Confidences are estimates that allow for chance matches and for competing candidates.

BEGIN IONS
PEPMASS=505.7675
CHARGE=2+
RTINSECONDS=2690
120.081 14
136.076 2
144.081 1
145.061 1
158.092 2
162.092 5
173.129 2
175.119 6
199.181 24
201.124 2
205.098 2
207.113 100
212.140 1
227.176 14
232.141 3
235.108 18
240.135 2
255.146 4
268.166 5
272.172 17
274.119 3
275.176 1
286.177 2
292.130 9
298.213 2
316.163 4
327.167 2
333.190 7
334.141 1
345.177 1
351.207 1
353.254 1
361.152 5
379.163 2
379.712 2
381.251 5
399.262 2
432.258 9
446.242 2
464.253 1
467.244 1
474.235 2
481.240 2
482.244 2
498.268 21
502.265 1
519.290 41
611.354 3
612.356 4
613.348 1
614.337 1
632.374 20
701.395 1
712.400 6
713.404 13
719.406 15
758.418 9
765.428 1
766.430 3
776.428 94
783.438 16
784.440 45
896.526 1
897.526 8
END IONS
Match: SFGSLSVTGR
How sure: 99%
Molecular formula: C43H71N13O15
Calculated monoisotopic mass: 1009.5193 Da
Precursor mass error: +1.2 ppm
Matched intensity: 63%
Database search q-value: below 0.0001
Observed mass: 1009.520 Da
Stretches of unproven order: S1-F2
Explained peaks: 175.12 is y1; 232.14 is y2; 333.19 is y3; 432.26 is y4; 519.29 is y5; 632.37 is y6; 719.41 is y7; 776.43 is y8; 235.11 is b2; 292.13 is b3; 379.16 is b4; 158.09 is y1-NH3; 316.16 is y3-NH3; 502.27 is y5-NH3; 701.40 is y7-H2O; 758.42 is y8-H2O; 379.71 is y8-H2O²⁺; 274.12 is b3-H2O; 361.15 is b4-H2O; 474.24 is b5-H2O; 207.11 is a2; 145.06 is GS internal; 173.13 is SL-CO internal; 201.12 is SL internal; 205.10 is FG internal; 345.18 is GSLS internal; 120.08 is F immonium
Apparently also in the isolation window: ILATIPEPR (2+), giving 227.18 is b2; 272.17 is y2; 298.21 is b3; 399.26 is b4; 498.27 is y4; 611.35 is y5; 712.40 is y6; 783.44 is y7; 896.53 is y8

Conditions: The sample was sourced from Moorella thermoacetica ATCC 39073. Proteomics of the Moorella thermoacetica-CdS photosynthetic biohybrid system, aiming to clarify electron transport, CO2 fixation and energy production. The sample: strain: ATCC 39073. Peptides were produced with trypsin as the protease. MS instrument: Orbitrap Fusion Lumos | fragmentation: HCD.